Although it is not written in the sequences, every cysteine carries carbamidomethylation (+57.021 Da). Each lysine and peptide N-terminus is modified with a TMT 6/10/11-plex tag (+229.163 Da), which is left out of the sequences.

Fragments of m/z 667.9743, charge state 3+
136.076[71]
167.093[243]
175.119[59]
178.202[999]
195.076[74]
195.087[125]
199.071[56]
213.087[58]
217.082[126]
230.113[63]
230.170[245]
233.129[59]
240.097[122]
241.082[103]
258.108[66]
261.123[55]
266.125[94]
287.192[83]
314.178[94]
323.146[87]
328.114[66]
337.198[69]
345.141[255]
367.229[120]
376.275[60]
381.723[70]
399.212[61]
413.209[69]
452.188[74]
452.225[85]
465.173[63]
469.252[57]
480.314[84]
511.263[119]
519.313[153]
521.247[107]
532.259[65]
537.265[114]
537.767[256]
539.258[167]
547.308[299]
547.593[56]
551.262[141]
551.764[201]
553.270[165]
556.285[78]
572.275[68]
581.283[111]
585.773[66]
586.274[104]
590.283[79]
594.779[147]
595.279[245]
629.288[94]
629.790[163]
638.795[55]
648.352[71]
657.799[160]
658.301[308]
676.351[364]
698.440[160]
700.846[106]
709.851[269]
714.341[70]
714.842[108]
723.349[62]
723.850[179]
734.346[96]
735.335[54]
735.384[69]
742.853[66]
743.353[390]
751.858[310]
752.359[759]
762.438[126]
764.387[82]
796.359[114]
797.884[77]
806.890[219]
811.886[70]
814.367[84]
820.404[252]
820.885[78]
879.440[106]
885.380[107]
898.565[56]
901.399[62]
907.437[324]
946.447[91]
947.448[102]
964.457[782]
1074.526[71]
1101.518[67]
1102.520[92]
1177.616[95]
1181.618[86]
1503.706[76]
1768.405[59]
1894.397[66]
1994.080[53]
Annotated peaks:
814.367 → y8
901.399 → y9 +S
287.192 → b1 +G
547.308 → b3 +PY
676.351 → b4 +E
820.404 → b6 +SG
907.437 → b7 +S
964.457 → b8 +G
1101.518 → b9 +H
551.262 → b9^2
594.779 → b10^2 +S
723.349 → b13^2 +SGL
751.858 → b14^2 +G
217.082 → y2-H2O
345.141 → y3-H2O
796.359 → y8-H2O
946.447 → b8-H2O
585.773 → b10-H2O^2
629.288 → b11-H2O^2
657.799 → b12-H2O^2
714.341 → b13-H2O^2
742.853 → b14-H2O^2
519.313 → a3
648.352 → a4
879.440 → a7
323.146 → internal GHQ
452.188 → internal GHQE
136.076 → imm. Y
230.170 → tag ion
714.842 → b13-H2O^2 iso1
947.448 → b8-H2O iso1
Likeliest peptide: GPYESGSGHSSGLGHQES [99%]
Mods: only the fixed ones; Monoisotopic mass: 2000.9027 Da; Precursor mass error: -0.8 ppm; Neutral mass: 2000.901 Da; Cleavage: one end was not made by the enzyme

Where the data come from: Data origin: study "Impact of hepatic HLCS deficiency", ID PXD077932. The material is from Mus musculus. Recorded for this sample: run type: fraction series; material: liver; genotype: Hlcs floxed; time: 24 h fasted; tmt mix: eGFP-injected control and iCre-injected Hlcs liver knockout; fraction: 7. Digestion of the proteins employed trypsin. Fragmentation was carried out by HCD, with Orbitrap Fusion Lumos as the instrument.